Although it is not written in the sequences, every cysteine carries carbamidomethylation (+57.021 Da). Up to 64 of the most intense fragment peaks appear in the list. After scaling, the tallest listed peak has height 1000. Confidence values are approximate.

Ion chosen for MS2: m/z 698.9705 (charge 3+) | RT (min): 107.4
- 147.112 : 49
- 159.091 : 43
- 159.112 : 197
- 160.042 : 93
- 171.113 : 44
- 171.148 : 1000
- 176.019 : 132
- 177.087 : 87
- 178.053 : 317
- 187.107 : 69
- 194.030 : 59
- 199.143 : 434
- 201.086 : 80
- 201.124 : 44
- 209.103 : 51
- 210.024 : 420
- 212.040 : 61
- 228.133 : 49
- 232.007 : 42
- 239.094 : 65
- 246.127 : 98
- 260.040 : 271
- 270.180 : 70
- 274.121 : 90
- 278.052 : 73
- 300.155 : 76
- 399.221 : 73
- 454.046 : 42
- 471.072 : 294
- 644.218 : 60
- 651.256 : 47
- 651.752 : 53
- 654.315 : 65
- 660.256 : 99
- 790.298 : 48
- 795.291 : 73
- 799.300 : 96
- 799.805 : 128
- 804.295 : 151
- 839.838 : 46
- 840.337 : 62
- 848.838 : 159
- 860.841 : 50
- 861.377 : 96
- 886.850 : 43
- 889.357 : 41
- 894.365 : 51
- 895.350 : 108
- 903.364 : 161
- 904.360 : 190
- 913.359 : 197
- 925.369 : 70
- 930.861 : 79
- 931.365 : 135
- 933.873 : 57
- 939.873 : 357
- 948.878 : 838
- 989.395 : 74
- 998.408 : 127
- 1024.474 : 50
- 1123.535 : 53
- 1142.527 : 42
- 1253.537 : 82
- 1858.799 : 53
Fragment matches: a2 at 171.15, y16(2+) at 948.88, b2 at 199.14, y16-H2O(2+) at 939.87, y15(2+) at 913.36, y15-H2O(2+) at 904.36, b15(2+) at 903.36, y14(2+) at 848.84, y13(2+) iso1 at 799.81, y17(2+) at 998.41, y11(2+) at 660.26, y13(2+) at 799.30, y2 at 177.09, internal AE at 201.09, internal VAE at 300.16, b4 at 399.22, b3 at 270.18, y14-H2O(2+) iso1 at 840.34, y6 at 644.22, y11-NH3(2+) at 651.75, b15-H2O(2+) at 894.37, y13-H2O(2+) at 790.30, y11-H2O(2+) at 651.26, y14-H2O(2+) at 839.84, internal VA at 171.11, internal LS at 201.12
Peptide candidates: {"VVAEVYDQERFDNSDLSA plus a calcium ion in place of two protons (+37.947 Da), site not determined": 0.90}
Neutral mass: 2093.890 Da

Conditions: The study's record names Homo sapiens and Mus musculus. Digestion protease: trypsin. MS used: Q Exactive.